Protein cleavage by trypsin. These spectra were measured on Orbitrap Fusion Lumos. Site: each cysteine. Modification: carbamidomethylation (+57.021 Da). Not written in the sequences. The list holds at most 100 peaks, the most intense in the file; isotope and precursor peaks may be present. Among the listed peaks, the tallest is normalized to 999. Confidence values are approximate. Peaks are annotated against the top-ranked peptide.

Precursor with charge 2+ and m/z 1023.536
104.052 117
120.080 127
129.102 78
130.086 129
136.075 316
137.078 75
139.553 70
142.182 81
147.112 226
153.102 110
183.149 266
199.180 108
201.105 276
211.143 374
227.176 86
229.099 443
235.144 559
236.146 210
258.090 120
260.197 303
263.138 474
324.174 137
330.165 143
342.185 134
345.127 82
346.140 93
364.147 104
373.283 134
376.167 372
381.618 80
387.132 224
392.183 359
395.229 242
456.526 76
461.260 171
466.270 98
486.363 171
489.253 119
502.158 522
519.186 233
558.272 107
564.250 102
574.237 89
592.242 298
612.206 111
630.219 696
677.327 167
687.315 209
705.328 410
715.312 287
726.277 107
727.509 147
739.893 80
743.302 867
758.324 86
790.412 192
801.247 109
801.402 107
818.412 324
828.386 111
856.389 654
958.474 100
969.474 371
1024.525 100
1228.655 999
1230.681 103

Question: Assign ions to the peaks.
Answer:
- y1 +K, 147.112
- y2 +L, 260.197
- y3 +L, 373.283
- y4 +I, 486.363
- y6 +QI, 727.509
- y10, 1228.655
- b2 +LP, 211.143
- b3 +M, 342.185
- b4 +F, 489.253
- b6 +SE, 705.328
- b7 +L, 818.412
- y1-18, 129.102
- y1-17, 130.086
- y16-17^2, 958.474
- b3-18, 324.174
- b5-18, 558.272
- b6-18, 687.315
- a2, 183.149
- a4, 461.260
- a6, 677.327
- a7, 790.412
- internal-SEL, 330.165
- internal-FSE-18, 346.140
- internal-FSE, 364.147
- internal-PMF, 376.167
- internal-PCE, 387.132
- internal-PCED, 502.158
- internal-PMFSE, 592.242
- internal-PCEDQ, 630.219
- internal-PCEDQI, 743.302
- immonium M, 104.052
- immonium F, 120.080

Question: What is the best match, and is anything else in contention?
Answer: LPMFSELPCEDQIILLK
Confidence: 99%
Alternatives: none in contention